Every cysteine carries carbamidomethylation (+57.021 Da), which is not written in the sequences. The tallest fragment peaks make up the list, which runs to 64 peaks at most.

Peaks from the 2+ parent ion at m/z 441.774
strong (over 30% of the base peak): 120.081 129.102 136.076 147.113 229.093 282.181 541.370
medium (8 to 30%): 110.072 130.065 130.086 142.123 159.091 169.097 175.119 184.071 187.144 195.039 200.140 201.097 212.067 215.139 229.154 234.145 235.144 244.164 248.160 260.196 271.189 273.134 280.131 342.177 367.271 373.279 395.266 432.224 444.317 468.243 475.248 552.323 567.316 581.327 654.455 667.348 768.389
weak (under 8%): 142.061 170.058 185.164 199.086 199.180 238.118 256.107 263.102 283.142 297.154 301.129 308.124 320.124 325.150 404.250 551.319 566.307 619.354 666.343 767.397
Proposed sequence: NNIPALIK (confident, 99%)
Modified residues: none
Elemental formula: C40H71N11O11
Calculated monoisotopic mass: 881.5335 Da
Intensity explained: 42%
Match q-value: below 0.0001
Protein's organism: Mus musculus
Neutral mass: 881.533 Da
Interpreted peaks: 541.370 is y5; 229.093 is b2; 282.181 is int. IPA; 129.102 is y1-H2O; 147.113 is y1; 212.067 is b2-NH3; 130.086 is y1-NH3; 395.266 is int. IPAL; 260.196 is y2; 654.455 is y6; 444.317 is y4; 342.177 is b3; 373.279 is y3; 271.189 is y5(2+); 201.097 is a2; 325.150 is b3-NH3
Likely also present: LTDFGLSK, charge 2, m/z 440.74; its peaks: 215.139 is b2; 234.145 is y2; 404.250 is y4; 551.319 is y5; 666.343 is y6; 767.397 is y7

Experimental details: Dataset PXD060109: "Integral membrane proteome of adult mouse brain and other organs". Organism(s): Mus musculus. Recorded for this sample: genotype: wild type; material: spleen; extract: integral membrane fraction (carbonate-extracted); time: adult. Enzyme used for proteolysis: trypsin.